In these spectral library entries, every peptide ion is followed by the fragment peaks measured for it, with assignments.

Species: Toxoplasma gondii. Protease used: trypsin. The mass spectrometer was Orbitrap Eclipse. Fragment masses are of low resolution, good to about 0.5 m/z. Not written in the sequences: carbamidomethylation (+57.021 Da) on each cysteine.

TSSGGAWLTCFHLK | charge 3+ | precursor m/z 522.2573
'805.5': 1000 = y(6)
'159.1': 626 = Imm-W
'404.9': 500
'808.6': 480
'918.6': 472 = y(7)
'544.4': 445 = y(4)
'161.1': 415 = a(2)
'806.6': 391 = y(6) M+1
'444.3': 356
'199.2': 317 = y(3)(2+)
'729.5': 300
'704.4': 298 = y(5)
'543.4': 287
'189.1': 285 = b(2)
'201.1': 279
'809.7': 271
'120.1': 270 = Imm-F
'202.1': 256
'173.2': 254
'273.1': 249
'130.0': 245
'403.4': 232 = y(6)(2+)
'227.1': 232
'711.4': 228
'919.6': 221 = y(7) M+1
'1104.6': 217 = y(8)
'730.5': 213
'272.3': 209
'300.2': 195
'497.7': 194
'482.3': 191
'445.3': 186
'143.1': 185
'499.4': 181
'712.5': 174
'147.1': 171 = y(1)
'659.4': 166
'842.6': 160
'569.3': 156
'688.5': 156
Confidence: 99%

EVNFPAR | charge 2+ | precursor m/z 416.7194
'86.0': 1000
'343.2': 535 = y(3) or b(3)
'84.1': 472
'175.2': 471 = y(1)
'201.1': 466 = a(2)
'604.3': 414 = y(5)
'183.2': 392
'72.0': 386 = Imm-V
'129.1': 350
'136.1': 312
'120.1': 305 = Imm-F
'185.2': 300
'110.1': 250
'620.4': 250
'490.3': 237 = y(4) or b(4)
'87.0': 229
'325.2': 186 = b(3)-H2O
'587.3': 184 = b(5)
'102.0': 178 = a(1)
'246.3': 178 = y(2)
'173.2': 167
'130.1': 163
'211.1': 158 = b(2)-H2O
'147.0': 155
'621.3': 139
'172.1': 138
'159.2': 135
'326.3': 133
'344.1': 126
'213.2': 121
'234.1': 117
'131.1': 115
'186.1': 111
'101.1': 111
'605.4': 110 = y(5) M+1
'229.1': 108 = b(2)
'491.2': 105
'158.1': 102 = y(1)-NH3
'251.2': 99
'359.3': 98
Confidence: 99%

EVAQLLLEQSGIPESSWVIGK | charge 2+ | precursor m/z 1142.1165
'1002.6': 1000 = y(9)
'1003.6': 581 = y(9) M+1
'541.4': 271 = b(5)
'686.4': 263
'204.2': 222 = y(2)
'654.5': 216 = b(6)
'523.3': 215 = b(5)-H2O
'317.2': 172 = y(3)
'416.4': 172 = y(4)
'1259.8': 170 = y(12)
'1516.9': 157 = y(14)
'1172.7': 157 = y(11)
'428.2': 152 = b(4)
'1004.6': 152
'1260.8': 146 = y(12) M+1
'1517.9': 144 = y(14) M+1
'200.1': 136
'668.4': 136
'776.5': 126 = y(7)
'410.3': 122 = b(4)-H2O
'767.5': 122 = b(7)
'314.2': 120
'637.4': 119 = b(6)-NH3
'799.5': 117
'1631.0': 115 = y(15) M+1
'1630.0': 112 = y(15)
'1173.8': 111 = y(11) M+1
'896.6': 109 = b(8)
'299.2': 109 = y(3)-H2O
'1387.9': 108 = y(13)
'542.4': 107 = b(5) M+1
'569.3': 103
'524.4': 102
'313.2': 101
'636.4': 100 = b(6)-H2O
'227.1': 97
'655.5': 95 = b(6) M+1
'496.3': 94
'1370.8': 94 = y(13)-NH3
'658.4': 93
Confidence: 99%

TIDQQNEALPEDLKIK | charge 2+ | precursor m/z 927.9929
'842.6': 1000 = y(7)
'187.2': 351 = a(2)
'843.5': 310 = y(7) M+1
'1026.7': 292 = y(9)
'1269.8': 230 = y(11)
'583.4': 230
'696.5': 224
'955.7': 221 = y(8)
'501.5': 176 = y(4)
'244.1': 158
'821.1': 157 = y(14)(2+)
'215.1': 147 = b(2)
'919.7': 147
'455.3': 139
'129.1': 132 = y(1)-H2O
'1027.7': 128 = y(9) M+1
'1155.8': 128 = y(10)
'616.4': 116 = y(5)
'1270.9': 115 = y(11) M+1
'260.2': 114 = y(2)
'895.1': 106
'388.4': 104 = y(3)
'812.5': 103 = b(7)-NH3
'342.2': 101
'1380.9': 95 = y(12)-NH3
'330.2': 95 = b(3)
'882.5': 95 = b(8)-H2O
'755.1': 94
'372.2': 93
'824.6': 90 = y(7)-H2O
'458.2': 90 = b(4)
'956.7': 85 = y(8) M+1
'678.4': 81
'586.3': 80 = b(5)
'355.2': 77
'347.2': 77
'883.6': 73
'147.1': 71 = y(1)
'669.3': 68
'770.6': 67
Confidence: 99%